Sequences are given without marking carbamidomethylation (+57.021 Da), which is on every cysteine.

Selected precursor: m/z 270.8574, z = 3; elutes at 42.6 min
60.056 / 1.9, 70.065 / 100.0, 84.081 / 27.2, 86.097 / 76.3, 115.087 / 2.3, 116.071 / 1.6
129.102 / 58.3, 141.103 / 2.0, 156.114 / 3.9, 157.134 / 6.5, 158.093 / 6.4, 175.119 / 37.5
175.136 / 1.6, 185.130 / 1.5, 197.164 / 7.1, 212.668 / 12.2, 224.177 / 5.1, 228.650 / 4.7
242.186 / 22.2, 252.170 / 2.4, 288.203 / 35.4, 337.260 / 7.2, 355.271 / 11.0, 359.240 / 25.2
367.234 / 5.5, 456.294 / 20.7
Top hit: LKLPAIR [98%]
Formula: C38H71N11O8 | Precursor mass error: +2.0 ppm | Matched intensity: 80% | Backbone bonds with an ion: 5 of 6 | Protein's organism: Toxoplasma gondii | Neutral mass: 809.550 Da | Residues whose order the peaks leave open: L1-K2
Fragment annotation:
- 70.065: Imm-P
- 86.097: Imm-L/I
- 175.119: y1
- 288.203: y2
- 84.081: Imm-K-NH3
- 359.240: y3
- 242.186: b2
- 456.294: y4
- 355.271: b3
- 337.260: b3-H2O
- 157.134: int AI-CO
- 158.093: y1-NH3
- 224.177: b2-H2O
- 228.650: y4²⁺
- 185.130: int AI

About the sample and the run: Biological source: Toxoplasma gondii RH. Sample details: strain: RH; material: tachyzoites (purified from human foreskin fibroblasts); treatment: biotin 160 µM; time: 18 h; medium: D10 medium on human foreskin fibroblasts; extract: streptavidin pull-down of biotinylated proteins, on-bead trypsin digest. The proteins were cleaved with trypsin. The mass spectrometer was Q Exactive.